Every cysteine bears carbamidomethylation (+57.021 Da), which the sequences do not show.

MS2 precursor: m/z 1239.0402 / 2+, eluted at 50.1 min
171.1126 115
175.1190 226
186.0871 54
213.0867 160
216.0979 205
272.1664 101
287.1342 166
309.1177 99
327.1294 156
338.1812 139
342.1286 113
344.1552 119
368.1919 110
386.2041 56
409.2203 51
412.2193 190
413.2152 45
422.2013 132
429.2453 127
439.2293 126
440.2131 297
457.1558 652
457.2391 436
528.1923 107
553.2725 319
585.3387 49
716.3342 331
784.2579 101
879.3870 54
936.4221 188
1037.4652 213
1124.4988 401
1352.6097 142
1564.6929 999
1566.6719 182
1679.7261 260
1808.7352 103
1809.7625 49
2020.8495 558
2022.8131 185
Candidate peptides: {"GLTNAPDEDPDDLSTGYYGSAYR": "99%"}
Chemical formula: C106H153N27O42
Calculated mass: 2476.0666 Da
Mass error: -0.3 ppm
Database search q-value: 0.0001
Protein's organism: Escherichia coli
Measured neutral mass: 2476.066 Da
Residues the ladder does not order: G1-L2, T3-N4, P6-D7, P10-D11, D12-L13, G19-S20
Annotated peaks: 171.1126 (b2), 175.1190 (y1), 186.0871 (int NA), 213.0867 (int PD), 216.0979 (int TN), 287.1342 (int TNA), 338.1812 (y2), 342.1286 (int PDE), 368.1919 (b4-H2O), 386.2041 (b4), 409.2203 (y3), 429.2453 (a5), 439.2293 (b5-H2O), 440.2131 (b5-NH3), 457.1558 (int PDED), 457.2391 (b5), 553.2725 (y5), 716.3342 (y6), 879.3870 (y7), 936.4221 (y8), 1037.4652 (y9), 1124.4988 (y10), 1352.6097 (y12), 1564.6929 (y14), 1679.7261 (y15), 1808.7352 (y16), 2020.8495 (y18)

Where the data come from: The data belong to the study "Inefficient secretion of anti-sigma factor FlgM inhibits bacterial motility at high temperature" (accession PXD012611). The sample is from Escherichia coli. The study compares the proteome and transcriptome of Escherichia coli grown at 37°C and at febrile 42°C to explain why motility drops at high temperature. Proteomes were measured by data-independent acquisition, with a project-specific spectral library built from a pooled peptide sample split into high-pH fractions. Conditions of this sample: run type: fraction series; material: cells; pool: peptides of all growth temperatures (37°C and 42°C); extract: high pH reversed-phase peptide fraction. Peptides were produced with trypsin as the protease. Instrument of acquisition: Q Exactive.